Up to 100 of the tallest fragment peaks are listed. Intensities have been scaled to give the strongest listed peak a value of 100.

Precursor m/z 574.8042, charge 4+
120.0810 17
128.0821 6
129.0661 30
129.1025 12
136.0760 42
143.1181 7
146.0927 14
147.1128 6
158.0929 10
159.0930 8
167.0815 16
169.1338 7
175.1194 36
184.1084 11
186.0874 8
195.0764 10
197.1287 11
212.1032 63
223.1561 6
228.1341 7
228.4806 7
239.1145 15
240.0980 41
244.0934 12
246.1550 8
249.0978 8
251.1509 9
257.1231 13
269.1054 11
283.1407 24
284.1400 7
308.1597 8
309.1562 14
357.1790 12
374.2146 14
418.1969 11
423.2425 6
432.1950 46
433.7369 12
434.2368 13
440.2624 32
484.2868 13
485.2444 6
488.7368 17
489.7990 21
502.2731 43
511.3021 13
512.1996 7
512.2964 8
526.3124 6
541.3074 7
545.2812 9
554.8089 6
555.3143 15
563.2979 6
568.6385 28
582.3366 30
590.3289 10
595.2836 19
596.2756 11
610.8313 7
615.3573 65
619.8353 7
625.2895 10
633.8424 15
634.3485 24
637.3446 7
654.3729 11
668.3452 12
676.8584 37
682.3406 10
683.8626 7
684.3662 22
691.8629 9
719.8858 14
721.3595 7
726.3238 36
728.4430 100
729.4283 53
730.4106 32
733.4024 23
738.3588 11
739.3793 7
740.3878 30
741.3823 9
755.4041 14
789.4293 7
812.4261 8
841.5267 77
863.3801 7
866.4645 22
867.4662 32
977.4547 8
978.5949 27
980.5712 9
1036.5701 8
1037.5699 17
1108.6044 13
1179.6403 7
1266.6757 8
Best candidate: QLRQQYPDWNPEILPSRR
Confidence: 90%
Alternative assignments: -
Modifications: none; Calculated monoisotopic mass: 2295.1872 Da; Bonds covered: 8 of 17; Protein: Zinc finger protein 638 (ZNF638, Q14966); Protein positions: 456-473; Protein's organism: Homo sapiens; Order not fixed by the main ion series: Q1-Q4, P11-R17
Peak labels: 175.1194: y_1, 484.2868: y_8^2, 541.3074: y_9^2, 634.3485: y_10^2, 423.2425: y_10^3, 691.8629: y_11^2, 740.3878: y_12^2, 526.3124: b_4, 654.3729: b_5, 158.0929: y_1-NH3, 637.3446: b_5-NH3, 136.0760: immonium Y, 159.0930: immonium W

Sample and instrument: The sample material stems from Homo sapiens. Experimental condition: strain: HEK-293T; material: nuclear extract; extract: mNeonGreen-Trap immunoprecipitation. The digestion used trypsin. Acquisition details: instrument Orbitrap Exploris 480, fragmentation HCD.